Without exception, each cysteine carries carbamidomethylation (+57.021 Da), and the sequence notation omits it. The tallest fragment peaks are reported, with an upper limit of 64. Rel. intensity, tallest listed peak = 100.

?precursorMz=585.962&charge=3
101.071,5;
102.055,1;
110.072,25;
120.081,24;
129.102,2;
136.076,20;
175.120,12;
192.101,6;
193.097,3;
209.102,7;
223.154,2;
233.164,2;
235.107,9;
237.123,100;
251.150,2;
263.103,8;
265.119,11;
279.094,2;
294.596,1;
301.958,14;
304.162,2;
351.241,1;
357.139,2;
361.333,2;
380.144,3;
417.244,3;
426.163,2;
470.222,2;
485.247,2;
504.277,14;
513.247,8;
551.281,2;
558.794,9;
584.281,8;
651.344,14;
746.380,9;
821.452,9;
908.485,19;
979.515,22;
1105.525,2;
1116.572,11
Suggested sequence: TYDFLHASGLFSIER - 99%
Modified residues: none; Share of listed intensity explained: 87%; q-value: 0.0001
Assignments: immonium E at 102.055 | immonium H at 110.072 | immonium F at 120.081 | immonium Y at 136.076 | y_1 at 175.120 | int. HA at 209.102 | int. LH-CO at 223.154 | int. FS at 235.107 | a_2 at 237.123 | int. LH at 251.150 | int. DF at 263.103 | b_2 at 265.119 | y_2 at 304.162 | b_3 at 380.144 | y_3 at 417.244 | int. YDF at 426.163 | y_4 at 504.277 | int. DFLH at 513.247 | y_10++ at 558.794 | y_5 at 651.344 | y_13++ at 746.380 | y_7 at 821.452 | y_8 at 908.485 | y_9 at 979.515 | b_10 at 1105.525 | y_10 at 1116.572

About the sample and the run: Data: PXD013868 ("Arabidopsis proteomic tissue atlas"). organism=Arabidopsis thaliana. Conditions of this sample: strain: Columbia-0; genotype: wild type. enzyme=trypsin. Which instrument and fragmentation? Q Exactive HF and HCD.